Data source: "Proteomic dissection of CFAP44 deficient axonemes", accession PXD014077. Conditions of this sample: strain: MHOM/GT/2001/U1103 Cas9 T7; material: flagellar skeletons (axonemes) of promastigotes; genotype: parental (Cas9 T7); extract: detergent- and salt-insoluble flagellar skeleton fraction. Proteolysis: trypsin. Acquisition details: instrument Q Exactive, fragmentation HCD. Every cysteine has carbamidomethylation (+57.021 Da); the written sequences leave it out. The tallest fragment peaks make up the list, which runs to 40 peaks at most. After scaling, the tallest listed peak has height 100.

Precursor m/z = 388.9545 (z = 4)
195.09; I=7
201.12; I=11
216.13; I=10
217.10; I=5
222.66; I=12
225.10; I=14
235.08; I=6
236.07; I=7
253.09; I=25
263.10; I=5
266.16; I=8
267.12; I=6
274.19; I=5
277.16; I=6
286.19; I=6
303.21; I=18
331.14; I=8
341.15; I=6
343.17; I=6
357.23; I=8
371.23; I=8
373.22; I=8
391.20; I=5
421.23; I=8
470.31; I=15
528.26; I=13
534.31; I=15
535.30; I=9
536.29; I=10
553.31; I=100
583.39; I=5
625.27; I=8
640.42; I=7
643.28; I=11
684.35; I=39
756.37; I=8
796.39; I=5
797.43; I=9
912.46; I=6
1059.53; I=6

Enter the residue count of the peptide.
Length: 12 residues.

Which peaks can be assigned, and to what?
303.21 (y2 +KR) | 553.31 (y4 +YS) | 277.16 (y4(2+)) | 684.35 (y5 +M) | 797.43 (y6 +L) | 912.46 (y7 +D) | 1059.53 (y8 +F) | 756.37 (b6) | 286.19 (y2-NH3) | 373.22 (y3-NH3) | 535.30 (y4-H2O) | 536.29 (y4-NH3) | 201.12 (a2) | 216.13 (int. SK) | 225.10 (int. DH-CO) | 253.09 (int. DH) | 263.10 (int. FD) | 266.16 (int. HK) | 391.20 (int. KFD) | 528.26 (int. DHKF)

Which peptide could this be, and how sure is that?
IDHKFDLMYSKR, probability 0.99

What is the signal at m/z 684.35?
m/z 684.35 is y5: the last 5 residues (MYSKR), charge 1+.

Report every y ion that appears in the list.
y2, y4, y5, y6, y7 and y8.

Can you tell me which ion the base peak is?
The annotation at m/z 553.31 is y4, which stands for the last 4 residues (YSKR), charge 1+.

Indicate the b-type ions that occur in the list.
b6.